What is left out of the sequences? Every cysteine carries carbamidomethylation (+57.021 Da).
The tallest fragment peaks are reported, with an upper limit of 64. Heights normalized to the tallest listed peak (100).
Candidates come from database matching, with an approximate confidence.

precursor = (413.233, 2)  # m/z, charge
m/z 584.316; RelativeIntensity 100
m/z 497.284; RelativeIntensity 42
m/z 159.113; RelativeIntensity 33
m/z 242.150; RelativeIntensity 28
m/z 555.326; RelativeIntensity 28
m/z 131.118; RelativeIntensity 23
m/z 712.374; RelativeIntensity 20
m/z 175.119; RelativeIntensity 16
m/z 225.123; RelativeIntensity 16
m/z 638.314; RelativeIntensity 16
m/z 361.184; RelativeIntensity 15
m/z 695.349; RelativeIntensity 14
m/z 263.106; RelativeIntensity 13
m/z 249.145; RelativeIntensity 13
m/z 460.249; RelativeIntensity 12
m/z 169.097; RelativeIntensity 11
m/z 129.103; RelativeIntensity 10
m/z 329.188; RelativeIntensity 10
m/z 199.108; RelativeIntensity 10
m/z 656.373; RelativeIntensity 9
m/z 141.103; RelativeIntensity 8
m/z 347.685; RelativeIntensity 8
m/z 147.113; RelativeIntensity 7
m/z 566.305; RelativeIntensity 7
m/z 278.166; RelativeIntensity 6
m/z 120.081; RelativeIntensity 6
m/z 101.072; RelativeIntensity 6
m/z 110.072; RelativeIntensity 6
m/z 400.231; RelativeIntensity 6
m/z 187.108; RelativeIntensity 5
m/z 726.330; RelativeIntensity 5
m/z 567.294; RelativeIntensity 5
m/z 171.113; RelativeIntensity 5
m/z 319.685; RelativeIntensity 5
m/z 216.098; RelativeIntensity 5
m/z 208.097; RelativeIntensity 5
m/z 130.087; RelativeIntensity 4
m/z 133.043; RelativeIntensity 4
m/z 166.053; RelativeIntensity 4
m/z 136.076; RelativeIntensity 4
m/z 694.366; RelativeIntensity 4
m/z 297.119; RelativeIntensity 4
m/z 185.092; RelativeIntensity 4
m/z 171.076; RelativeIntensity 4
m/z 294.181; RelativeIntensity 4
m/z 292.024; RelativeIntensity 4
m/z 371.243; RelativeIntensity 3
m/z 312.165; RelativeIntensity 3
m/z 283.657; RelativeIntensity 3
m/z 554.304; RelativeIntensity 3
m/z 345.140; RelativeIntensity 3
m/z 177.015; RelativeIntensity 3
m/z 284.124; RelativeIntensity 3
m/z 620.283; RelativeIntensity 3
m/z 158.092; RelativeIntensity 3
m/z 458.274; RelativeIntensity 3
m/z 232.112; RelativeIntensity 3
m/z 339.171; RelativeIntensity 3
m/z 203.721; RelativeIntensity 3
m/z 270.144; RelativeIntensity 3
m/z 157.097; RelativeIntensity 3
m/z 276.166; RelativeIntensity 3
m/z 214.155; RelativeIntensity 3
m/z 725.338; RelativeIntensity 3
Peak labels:
* 101.072 = immonium Q
* 141.103 = int. PA-CO
* 157.097 = int. SP-CO
* 158.092 = y1-NH3
* 169.097 = int. PA
* 175.119 = y1
* 185.092 = int. SP
* 214.155 = a2
* 216.098 = int. QS
* 225.123 = b2-NH3
* 242.150 = b2
* 249.145 = y5++
* 283.657 = y6-H2O++
* 312.165 = y3-NH3
* 347.685 = y7-H2O++
* 400.231 = y4
* 497.284 = y5
* 566.305 = y6-H2O
* 567.294 = y6-NH3
* 584.316 = y6
* 694.366 = y7-H2O
* 695.349 = y7-NH3
* 712.374 = y7
Peptide matches:
1. IQSPAGPR (0.99)
Modified residues: none
Calculated monoisotopic mass: 824.4505 Da
Explained intensity: 52%
From protein: Catenin alpha-3 (CTNNA3, Q9UI47)
Location: 835-842
Measured neutral mass: 824.451 Da
Order not shown by the fragments: A5-P7

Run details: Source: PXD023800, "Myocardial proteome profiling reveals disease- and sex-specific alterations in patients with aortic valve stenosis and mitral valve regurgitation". Taxonomy: Homo sapiens. Cleavage enzyme: trypsin. Fragmentation used: HCD.